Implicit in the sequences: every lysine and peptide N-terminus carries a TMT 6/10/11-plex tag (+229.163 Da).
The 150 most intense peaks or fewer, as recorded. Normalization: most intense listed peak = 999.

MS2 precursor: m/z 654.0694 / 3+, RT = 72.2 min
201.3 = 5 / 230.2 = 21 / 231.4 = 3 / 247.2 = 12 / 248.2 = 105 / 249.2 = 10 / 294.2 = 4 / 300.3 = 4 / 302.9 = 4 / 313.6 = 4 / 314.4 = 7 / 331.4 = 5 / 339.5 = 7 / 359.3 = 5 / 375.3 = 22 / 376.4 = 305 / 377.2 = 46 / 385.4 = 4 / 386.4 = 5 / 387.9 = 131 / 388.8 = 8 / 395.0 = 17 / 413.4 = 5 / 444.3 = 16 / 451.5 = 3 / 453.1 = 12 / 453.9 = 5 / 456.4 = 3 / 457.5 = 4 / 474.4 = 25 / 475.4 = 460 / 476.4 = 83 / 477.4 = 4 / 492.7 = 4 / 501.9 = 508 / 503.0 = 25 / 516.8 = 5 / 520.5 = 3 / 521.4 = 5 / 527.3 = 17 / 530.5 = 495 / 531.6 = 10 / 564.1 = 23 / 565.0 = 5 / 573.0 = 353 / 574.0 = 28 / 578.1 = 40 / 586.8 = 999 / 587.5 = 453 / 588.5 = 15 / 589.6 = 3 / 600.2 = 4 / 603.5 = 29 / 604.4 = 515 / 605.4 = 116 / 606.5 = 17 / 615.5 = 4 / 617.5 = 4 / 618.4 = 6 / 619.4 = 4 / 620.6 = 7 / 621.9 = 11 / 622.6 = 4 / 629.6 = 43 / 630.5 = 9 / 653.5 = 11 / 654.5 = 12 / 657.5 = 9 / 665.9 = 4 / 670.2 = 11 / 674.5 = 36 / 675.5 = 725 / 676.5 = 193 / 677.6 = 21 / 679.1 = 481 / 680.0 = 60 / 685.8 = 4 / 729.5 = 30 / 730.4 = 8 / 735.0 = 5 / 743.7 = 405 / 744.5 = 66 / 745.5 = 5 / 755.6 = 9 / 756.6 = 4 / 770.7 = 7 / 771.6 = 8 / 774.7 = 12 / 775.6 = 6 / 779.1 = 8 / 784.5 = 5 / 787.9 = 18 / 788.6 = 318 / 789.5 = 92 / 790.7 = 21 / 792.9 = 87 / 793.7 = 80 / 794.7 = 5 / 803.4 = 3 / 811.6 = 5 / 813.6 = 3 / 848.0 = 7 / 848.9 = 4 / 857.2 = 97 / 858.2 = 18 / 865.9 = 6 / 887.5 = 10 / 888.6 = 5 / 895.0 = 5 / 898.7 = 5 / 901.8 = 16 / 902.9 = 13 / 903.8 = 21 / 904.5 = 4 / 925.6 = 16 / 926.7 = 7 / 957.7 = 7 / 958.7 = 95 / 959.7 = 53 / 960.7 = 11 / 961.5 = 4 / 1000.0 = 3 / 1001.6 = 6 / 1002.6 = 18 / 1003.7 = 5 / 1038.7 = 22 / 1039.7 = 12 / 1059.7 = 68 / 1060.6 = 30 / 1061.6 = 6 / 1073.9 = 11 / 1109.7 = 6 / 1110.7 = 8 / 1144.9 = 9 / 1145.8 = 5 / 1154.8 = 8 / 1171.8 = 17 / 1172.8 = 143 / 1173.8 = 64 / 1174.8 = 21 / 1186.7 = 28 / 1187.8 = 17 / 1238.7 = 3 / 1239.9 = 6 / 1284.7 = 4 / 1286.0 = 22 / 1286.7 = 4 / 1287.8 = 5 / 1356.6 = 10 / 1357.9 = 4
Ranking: {"FSKHDIIGEVK": "leaning, 75%", "another sequence or form": "doubtful, 25%"}
Peak assignments: 376.4 -> y1, 387.9 -> y5(2+), 475.4 -> y2, 476.4 -> y2 M+1, 501.9 -> y7(2+), 604.4 -> y3, 605.4 -> y3 M+1, 679.1 -> b8(2+), 743.7 -> b9(2+), 792.9 -> b10(2+) or y10(2+), 958.7 -> b4, 959.7 -> b4 M+1, 1186.7 -> b6, 1187.8 -> b6 M+1

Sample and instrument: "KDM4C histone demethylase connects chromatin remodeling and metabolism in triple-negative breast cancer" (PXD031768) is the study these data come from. The biological source of the sample is Homo sapiens. The sample: extract: KDM4C chromatin immunoprecipitation (RIME). Cleavage enzyme: trypsin. Measured on LTQ Orbitrap Velos (CID). Low-resolution MS/MS; allow 0.5 m/z on fragment masses.